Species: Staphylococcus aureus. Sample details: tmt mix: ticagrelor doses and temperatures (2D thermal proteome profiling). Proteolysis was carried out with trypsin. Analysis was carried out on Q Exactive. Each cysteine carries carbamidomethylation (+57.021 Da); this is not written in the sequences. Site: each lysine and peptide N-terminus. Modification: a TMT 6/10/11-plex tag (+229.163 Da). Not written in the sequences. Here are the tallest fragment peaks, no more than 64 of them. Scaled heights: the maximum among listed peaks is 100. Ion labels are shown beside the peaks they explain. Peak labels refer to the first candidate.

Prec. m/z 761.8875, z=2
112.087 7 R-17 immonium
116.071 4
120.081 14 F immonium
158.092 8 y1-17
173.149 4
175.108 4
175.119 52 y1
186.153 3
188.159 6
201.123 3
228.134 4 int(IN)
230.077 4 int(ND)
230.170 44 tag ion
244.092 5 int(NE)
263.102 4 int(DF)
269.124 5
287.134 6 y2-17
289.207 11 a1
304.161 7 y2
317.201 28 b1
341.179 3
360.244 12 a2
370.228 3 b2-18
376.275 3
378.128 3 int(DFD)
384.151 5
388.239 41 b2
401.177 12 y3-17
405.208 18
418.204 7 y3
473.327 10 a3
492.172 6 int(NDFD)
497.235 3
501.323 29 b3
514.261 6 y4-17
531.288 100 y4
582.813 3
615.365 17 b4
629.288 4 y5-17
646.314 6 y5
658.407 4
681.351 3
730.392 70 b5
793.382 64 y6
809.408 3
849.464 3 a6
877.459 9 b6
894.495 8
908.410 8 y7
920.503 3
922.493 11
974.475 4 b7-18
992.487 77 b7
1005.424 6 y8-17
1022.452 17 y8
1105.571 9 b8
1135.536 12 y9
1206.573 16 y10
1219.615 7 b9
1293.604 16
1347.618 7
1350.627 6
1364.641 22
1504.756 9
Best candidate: SAINDFDLNER 0.99
Modifications: only the fixed ones
Calculated monoisotopic mass: 1521.7626 Da
Backbone bonds with an ion: 10 of 10
Neutral mass: 1521.760 Da
Order taken from the database: none